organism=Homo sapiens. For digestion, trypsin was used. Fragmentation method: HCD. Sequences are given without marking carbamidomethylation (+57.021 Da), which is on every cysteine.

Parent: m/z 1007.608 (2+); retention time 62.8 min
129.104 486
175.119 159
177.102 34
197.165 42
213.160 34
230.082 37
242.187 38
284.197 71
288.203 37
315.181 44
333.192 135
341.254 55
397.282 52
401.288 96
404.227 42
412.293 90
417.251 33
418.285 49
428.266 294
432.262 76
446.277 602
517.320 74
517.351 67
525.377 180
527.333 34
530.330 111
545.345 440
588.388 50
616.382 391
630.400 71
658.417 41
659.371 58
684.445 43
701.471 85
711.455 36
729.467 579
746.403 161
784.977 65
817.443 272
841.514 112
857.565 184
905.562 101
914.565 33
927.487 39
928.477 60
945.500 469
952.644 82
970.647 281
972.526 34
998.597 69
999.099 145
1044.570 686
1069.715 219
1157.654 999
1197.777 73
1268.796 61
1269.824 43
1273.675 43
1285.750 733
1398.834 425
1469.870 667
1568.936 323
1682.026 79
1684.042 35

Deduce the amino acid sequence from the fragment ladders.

With m/z 1007.608 and charge 2+, the precursor has a neutral mass of 2013.201 Da.

y ladder as read from the C-terminus, with water plus a proton (19.018) as the base:
y1 175.119: +156.101 = R
y2 288.203: +113.084 = L/I
y3 401.288: +113.085 = L/I
y4 530.330: +129.042 = E
y5 659.371: +129.041 = E
y6 746.403: +87.032 = S
y7 817.443: +71.040 = A
y8 945.500: +128.057 = Q
y9 1044.570: +99.070 = V
y10 1157.654: +113.084 = L/I
y11 1285.750: +128.096 = K
y12 1398.834: +113.084 = L/I
y13 1469.870: +71.036 = A
y14 1568.936: +99.066 = V
y15 1682.026: +113.090 = L/I
Remainder from the last y ion to MH+: 332.18 = a stretch of undetermined residues

b-ion ladder, read starting at the N-terminus, from a single proton (1.007):
b? 333.192: +332.185 = a stretch of undetermined residues
b? 446.277: +113.085 = L/I
b? 545.345: +99.068 = V
b? 616.382: +71.037 = A
b? 729.467: +113.085 = L/I
b? 857.565: +128.098 = K
b? 970.647: +113.082 = L/I
b? 1069.715: +99.068 = V
b? 1197.777: +128.062 = Q

Combined: {332.185}LVALKLVQASEELLR. These steps give only the mass of each gap. Each L may be isoleucine.

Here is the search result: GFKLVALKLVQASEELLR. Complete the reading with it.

332.185 = GFK (calculated 332.185)
Its calculated mass is 2013.199 Da, and the precursor gives 2013.201.

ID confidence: confident, 99%
Fragment annotation:
mz,ion
175.119,y1
177.102,a2
213.160,internal LV
242.187,internal KL
284.197,internal LVA
288.203,y2
315.181,b3-H2O
333.192,b3
341.254,internal KLV
397.282,internal LVAL
401.288,y3
412.293,internal KLVA
418.285,a4
428.266,b4-H2O
446.277,b4
517.351,a5
527.333,b5-H2O
530.330,y4
545.345,b5
588.388,a6
616.382,b6
659.371,y5
701.471,a7
711.455,b7-H2O
729.467,b7
746.403,y6
784.977,y14++
817.443,y7
841.514,y15++
857.565,b8
905.562,y16++
927.487,y8-H2O
928.477,y8-NH3
945.500,y8
952.644,b9-H2O
970.647,b9
998.597,prec-H2O++
999.099,prec-NH3++
1044.570,y9
1069.715,b10
1157.654,y10
1197.777,b11
1285.750,y11
1398.834,y12
1469.870,y13
1568.936,y14
1682.026,y15